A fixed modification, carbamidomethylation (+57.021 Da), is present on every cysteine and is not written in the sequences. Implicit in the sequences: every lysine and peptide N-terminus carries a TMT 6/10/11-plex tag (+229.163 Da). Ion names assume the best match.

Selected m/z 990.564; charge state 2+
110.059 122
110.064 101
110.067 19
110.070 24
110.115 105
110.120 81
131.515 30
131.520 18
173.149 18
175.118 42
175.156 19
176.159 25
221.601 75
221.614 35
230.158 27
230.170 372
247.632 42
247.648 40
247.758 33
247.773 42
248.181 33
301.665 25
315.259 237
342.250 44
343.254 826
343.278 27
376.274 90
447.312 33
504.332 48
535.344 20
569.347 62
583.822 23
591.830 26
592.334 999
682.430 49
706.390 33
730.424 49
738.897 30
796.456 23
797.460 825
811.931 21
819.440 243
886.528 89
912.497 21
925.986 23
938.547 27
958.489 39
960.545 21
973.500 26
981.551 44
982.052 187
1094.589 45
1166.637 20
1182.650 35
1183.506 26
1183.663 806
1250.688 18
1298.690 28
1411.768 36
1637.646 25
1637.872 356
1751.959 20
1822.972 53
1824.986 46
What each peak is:
* 230.170 = whole tag
* 315.259 = a1
* 343.254 = b1
* 376.274 = y1
* 504.332 = y3
* 569.347 = b3
* 583.822 = y9-NH3(2+)
* 592.334 = y9(2+)
* 682.430 = b4
* 706.390 = y11(2+)
* 730.424 = y5
* 738.897 = b11(2+)
* 797.460 = b5
* 819.440 = y13(2+)
* 886.528 = y6
* 981.551 = p-H2O(2+)
* 982.052 = p-NH3(2+)
* 1094.589 = b8
* 1166.637 = y9-NH3
* 1183.663 = y9
* 1250.688 = b9
* 1298.690 = y10
* 1411.768 = y11
* 1637.872 = y13
Sequence: LPELDPAERPEAGK (0.98)
Explained intensity: 78% | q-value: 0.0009 | Observed mass: 1979.113 Da | Residues whose order the peaks leave open: P2-E3, P6-E8, P10-E11, A12-G13

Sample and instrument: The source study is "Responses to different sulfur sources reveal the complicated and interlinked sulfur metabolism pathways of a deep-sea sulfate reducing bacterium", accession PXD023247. Organism: Oceanidesulfovibrio marinus. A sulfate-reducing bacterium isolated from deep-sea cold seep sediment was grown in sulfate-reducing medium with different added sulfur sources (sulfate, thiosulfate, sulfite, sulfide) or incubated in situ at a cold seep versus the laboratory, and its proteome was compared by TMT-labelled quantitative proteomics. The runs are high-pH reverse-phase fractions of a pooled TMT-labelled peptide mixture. Experimental condition: run type: fraction series; strain: CS1; material: cells. Digestion enzyme: trypsin. Which instrument and fragmentation? Q Exactive Plus and HCD.